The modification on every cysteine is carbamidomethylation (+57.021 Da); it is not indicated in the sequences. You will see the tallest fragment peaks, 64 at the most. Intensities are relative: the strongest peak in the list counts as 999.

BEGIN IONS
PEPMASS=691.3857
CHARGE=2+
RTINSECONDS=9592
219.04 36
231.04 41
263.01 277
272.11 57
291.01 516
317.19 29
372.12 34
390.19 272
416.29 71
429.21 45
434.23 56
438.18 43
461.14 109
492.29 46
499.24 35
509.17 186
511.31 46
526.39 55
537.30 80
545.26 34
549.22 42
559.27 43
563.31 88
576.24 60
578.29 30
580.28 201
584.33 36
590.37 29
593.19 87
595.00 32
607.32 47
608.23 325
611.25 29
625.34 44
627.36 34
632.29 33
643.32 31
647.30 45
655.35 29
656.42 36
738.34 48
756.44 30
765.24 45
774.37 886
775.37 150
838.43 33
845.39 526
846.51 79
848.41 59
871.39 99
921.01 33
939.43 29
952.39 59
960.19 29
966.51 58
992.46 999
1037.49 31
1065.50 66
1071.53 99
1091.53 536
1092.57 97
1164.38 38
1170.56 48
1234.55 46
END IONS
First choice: FE(me)VFAPNFVVAK 90%
PTMs: methylation on E2
Calculated mass: 1380.7442 Da
Residues whose order the peaks leave open: P6-N7, V10-K12
Labelled peaks:
ion	m/z
y3	317.19
y4	416.29
y5	563.31
y7	774.37
y8	845.39
y9	992.46
y10	1091.53
y11	1234.55
b2	291.01
b3	390.19
b4	537.30
b5	608.23
b8	966.51
b9	1065.50
y5-H2O	545.26
b3-H2O	372.12
b5-H2O	590.37
a2	263.01
a4	509.17
a5	580.28
a9	1037.49
y7 isotope	775.37
y8 isotope	846.51
y10 isotope	1092.57

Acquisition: The specimen is from Leishmania donovani. Experimental condition: strain: HU3; material: promastigote cells; time: mid-logarithmic growth phase; medium: RPMI with 10% fetal bovine serum and hemin. Proteolytic enzyme: trypsin. Mass spectrometer used: LTQ Orbitrap Velos. MS2 resolution: low (0.5 m/z tolerance).